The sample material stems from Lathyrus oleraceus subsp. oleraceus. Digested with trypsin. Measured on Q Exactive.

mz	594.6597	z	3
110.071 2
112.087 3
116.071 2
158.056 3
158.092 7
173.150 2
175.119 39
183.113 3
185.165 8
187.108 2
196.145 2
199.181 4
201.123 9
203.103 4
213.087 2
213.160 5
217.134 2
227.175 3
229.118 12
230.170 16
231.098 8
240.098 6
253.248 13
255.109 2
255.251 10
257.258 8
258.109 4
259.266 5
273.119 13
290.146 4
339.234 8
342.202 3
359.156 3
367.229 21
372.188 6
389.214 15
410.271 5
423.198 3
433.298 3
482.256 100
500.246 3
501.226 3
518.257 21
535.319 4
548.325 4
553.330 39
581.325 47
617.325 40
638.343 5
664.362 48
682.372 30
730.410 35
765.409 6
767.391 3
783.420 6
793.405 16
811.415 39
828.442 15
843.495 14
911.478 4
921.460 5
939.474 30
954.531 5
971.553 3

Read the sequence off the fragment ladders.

Charge 3+ and m/z 594.6597 put the neutral mass of the precursor at 1780.957 Da.

y ladder from the C-terminus, baseline water + proton = 19.018:
y1 175.119: +156.101 = R
y2 290.146: +115.027 = D
y3 389.214: +99.068 = V
y4 518.257: +129.043 = E
y5 617.325: +99.068 = V
y6 730.410: +113.085 = L/I
y7 843.495: +113.085 = L/I
y8 971.553: +128.058 = Q
Going from the last y ion to the whole peptide (MH+): 810.41 = a stretch of undetermined residues

b series, N-terminal end first, starting from the mass of a proton (1.007):
b1 367.229: +366.222 = H with the terminal +229.16
b2 482.256: +115.027 = D
b3 581.325: +99.069 = V
b4 682.372: +101.047 = T
b5 811.415: +129.043 = E
b6 939.474: +128.059 = Q

With a calculated mass of 1780.952 Da, (tmt)-HDVTEQLLVEVDR is the matched peptide. Telling L from I takes more than these masses.

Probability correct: 0.99
Assignments:
| m/z | ion |
|---|---|
| 110.07 | Imm-H |
| 112.09 | Imm-R-NH3 |
| 158.09 | y1-NH3 |
| 175.12 | y1 |
| 183.11 | int(VT-H2O) |
| 185.17 | int(LV-CO) |
| 199.18 | int(LL-CO) |
| 201.12 | int(VT) |
| 203.10 | int(TE-CO) |
| 213.09 | int(TE-H2O) |
| 213.16 | int(LV) |
| 227.18 | int(LL) |
| 229.12 | int(VE) |
| 230.17 | tag ion |
| 231.10 | int(TE) |
| 240.10 | int(EQ-H2O) |
| 258.11 | int(EQ) |
| 273.12 | y2-NH3 |
| 290.15 | y2 |
| 339.23 | a1 |
| 342.20 | int(LVE) |
| 359.16 | int(TEQ) |
| 367.23 | b1 |
| 372.19 | y3-NH3 |
| 389.21 | y3 |
| 482.26 | b2 |
| 500.25 | y4-H2O |
| 501.23 | y4-NH3 |
| 518.26 | y4 |
| 553.33 | a3 |
| 581.33 | b3 |
| 617.33 | y5 |
| 664.36 | b4-H2O |
| 682.37 | b4 |
| 730.41 | y6 |
| 783.42 | a5 |
| 793.41 | b5-H2O |
| 811.42 | b5 |
| 843.50 | y7 |
| 911.48 | a6 |
| 921.46 | b6-H2O |
| 939.47 | b6 |
| 954.53 | y8-NH3 |
| 971.55 | y8 |